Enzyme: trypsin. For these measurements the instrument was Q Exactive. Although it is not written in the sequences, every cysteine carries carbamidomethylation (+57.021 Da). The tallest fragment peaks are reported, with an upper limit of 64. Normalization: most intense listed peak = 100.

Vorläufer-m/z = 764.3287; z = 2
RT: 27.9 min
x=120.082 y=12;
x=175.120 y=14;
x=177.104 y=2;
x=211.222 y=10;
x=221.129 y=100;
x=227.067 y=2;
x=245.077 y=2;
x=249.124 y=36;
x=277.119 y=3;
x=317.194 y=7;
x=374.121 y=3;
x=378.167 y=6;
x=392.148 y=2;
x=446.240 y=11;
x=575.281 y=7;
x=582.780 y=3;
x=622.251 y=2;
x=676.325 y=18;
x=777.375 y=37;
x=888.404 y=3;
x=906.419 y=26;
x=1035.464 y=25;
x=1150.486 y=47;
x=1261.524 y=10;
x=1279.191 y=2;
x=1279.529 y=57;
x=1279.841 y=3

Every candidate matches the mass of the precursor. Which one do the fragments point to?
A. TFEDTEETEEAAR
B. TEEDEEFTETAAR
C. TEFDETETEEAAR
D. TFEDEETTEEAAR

D, i.e. TFEDEETTEEAAR. Count the b and y ions that match: 10 for A, 2 for B, 9 for C and 12 for D.

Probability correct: 0.99
What each peak is:
ion	m/z
F immonium	120.08
y1	175.12
a2	221.13
int(ED-H2O)	227.07
int(ED)	245.08
b2	249.12
int(FE)	277.12
y3	317.19
int(EDE)	374.12
b3	378.17
int(FED)	392.15
y4	446.24
y5	575.28
y6	676.33
y7	777.38
y8-H2O	888.40
y8	906.42
y9	1035.46
y10	1150.49
y11-H2O	1261.52
y11	1279.53